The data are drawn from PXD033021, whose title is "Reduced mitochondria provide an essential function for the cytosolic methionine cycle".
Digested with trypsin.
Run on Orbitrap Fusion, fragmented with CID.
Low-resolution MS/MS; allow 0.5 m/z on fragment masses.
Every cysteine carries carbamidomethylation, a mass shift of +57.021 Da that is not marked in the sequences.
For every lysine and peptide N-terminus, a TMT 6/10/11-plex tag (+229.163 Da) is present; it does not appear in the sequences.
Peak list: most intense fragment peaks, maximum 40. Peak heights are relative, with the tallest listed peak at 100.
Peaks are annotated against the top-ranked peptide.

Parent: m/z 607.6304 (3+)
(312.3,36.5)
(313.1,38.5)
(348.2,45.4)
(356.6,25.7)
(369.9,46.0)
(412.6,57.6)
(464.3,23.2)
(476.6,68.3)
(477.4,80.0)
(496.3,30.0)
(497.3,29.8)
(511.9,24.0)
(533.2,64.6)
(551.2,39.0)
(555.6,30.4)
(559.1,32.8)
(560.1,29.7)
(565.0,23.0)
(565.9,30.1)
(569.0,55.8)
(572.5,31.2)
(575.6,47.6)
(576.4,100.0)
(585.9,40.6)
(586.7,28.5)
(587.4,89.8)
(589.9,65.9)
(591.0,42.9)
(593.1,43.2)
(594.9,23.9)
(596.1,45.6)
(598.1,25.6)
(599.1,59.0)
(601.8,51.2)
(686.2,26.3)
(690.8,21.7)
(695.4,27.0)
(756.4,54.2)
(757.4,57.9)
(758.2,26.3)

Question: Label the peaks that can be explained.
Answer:
ion	m/z
y2	312.3
y6	756.4
b2	496.3
b4	695.4
b4^2+	348.2
b6^2+	476.6
b7^2+	533.2
b8^2+	569.0
b10^2+	690.8
precursor-H2O^3+	601.8

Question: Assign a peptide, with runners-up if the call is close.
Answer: EHQAQELADEEHR
Estimated confidence: near certain
Next best: none in contention

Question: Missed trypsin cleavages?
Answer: None present.

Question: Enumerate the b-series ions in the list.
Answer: b2, b4, b6, b7, b8 and b10.

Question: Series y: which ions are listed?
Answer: y2 and y6.